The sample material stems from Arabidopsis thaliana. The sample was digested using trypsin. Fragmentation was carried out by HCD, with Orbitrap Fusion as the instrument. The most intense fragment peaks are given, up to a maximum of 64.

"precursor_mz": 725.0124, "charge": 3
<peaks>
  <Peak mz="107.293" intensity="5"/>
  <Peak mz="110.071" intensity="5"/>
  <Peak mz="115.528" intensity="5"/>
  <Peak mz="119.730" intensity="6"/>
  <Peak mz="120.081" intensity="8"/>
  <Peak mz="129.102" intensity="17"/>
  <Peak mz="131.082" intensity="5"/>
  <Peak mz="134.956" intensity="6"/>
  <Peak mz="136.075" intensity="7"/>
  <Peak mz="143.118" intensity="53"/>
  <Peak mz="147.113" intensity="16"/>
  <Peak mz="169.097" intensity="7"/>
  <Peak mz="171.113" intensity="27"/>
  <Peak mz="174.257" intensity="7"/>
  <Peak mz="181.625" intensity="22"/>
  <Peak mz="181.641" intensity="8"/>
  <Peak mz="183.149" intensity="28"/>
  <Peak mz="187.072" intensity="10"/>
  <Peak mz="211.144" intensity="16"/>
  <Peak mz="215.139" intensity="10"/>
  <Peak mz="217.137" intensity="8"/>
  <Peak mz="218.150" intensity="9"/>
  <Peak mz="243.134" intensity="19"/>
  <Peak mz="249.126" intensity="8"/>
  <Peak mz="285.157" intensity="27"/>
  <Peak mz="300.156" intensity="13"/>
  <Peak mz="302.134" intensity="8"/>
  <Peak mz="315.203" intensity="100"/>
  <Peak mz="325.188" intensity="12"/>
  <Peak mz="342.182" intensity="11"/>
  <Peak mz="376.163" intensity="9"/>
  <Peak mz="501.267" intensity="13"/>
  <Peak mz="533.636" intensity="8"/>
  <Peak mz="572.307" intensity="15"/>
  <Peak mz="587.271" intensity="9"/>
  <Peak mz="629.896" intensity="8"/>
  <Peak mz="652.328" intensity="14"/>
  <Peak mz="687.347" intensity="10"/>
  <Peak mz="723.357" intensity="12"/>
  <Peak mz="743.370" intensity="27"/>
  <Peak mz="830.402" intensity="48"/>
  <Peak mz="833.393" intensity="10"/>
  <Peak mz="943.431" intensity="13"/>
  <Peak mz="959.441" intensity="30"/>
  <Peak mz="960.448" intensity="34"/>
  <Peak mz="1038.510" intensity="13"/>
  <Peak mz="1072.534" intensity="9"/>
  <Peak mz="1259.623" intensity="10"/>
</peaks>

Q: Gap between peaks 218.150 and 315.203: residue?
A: The residue mass of proline (P) is 97.053, which matches the gap of 97.053.

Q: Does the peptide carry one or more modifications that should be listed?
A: Modifications to report: none.

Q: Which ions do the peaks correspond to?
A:
129.10 → y1-18
143.12 → a2
147.11 → y1
169.10 → int. PA
171.11 → b2
183.15 → int. PI-28
187.07 → int. GE
211.14 → int. PI
215.14 → int. EL-28
218.15 → y2
243.13 → int. EL
285.16 → b3
300.16 → int. GEL
315.20 → y3
325.19 → int. INP
342.18 → int. PIM
501.27 → y5
572.31 → y6
743.37 → y8
830.40 → y9
959.44 → y10
960.45 → y10 iso1
1072.53 → y11

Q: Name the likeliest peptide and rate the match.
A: GINPIMMSAGELESGNAGEPAK
How sure: 0.99
Other possibilities: none

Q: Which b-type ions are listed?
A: b2 and b3.

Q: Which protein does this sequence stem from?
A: Ribulose bisphosphate carboxylase/oxygenase activase, chloroplastic (RCA, P10896), residues 183 to 204 (not unique: other genes encoding it, 1).

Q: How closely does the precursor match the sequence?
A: m/z (calc) = 725.0136; error = -1.7 ppm.

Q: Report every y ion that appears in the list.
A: y1, y2, y3, y5, y6, y8, y9, y10 and y11.